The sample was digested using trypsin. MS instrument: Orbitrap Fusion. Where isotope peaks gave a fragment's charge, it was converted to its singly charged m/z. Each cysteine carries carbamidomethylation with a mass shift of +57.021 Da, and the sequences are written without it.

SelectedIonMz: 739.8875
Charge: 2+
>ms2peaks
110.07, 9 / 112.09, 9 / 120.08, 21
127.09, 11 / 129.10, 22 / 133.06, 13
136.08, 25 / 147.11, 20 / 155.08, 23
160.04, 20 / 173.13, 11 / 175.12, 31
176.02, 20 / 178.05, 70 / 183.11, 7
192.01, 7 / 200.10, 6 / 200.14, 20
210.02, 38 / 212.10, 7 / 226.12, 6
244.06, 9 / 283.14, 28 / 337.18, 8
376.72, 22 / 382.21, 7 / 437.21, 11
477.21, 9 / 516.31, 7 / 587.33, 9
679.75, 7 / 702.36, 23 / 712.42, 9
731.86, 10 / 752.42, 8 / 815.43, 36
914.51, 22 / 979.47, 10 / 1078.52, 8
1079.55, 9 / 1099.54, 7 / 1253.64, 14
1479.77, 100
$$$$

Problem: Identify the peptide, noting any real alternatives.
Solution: AGPGPNAVIDNLNAR 0.99

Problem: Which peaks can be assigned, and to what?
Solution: y1 +R at 175.12, y5 at 587.33, y6 +D at 702.36, y7 +I at 815.43, y8 +V at 914.51, b3 +AGP at 226.12, b4 +G at 283.14, b6-NH3 at 477.21, internal GPG at 212.10, internal PNAV at 382.21, R-NH3 immonium at 112.09

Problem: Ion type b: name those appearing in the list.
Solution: b3 and b4.

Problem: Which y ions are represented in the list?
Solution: y1, y5, y6, y7 and y8.

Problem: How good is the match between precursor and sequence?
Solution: Calculated m/z 739.8891 implies an error of -2.2 ppm.

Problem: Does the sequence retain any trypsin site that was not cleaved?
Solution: Count: 0.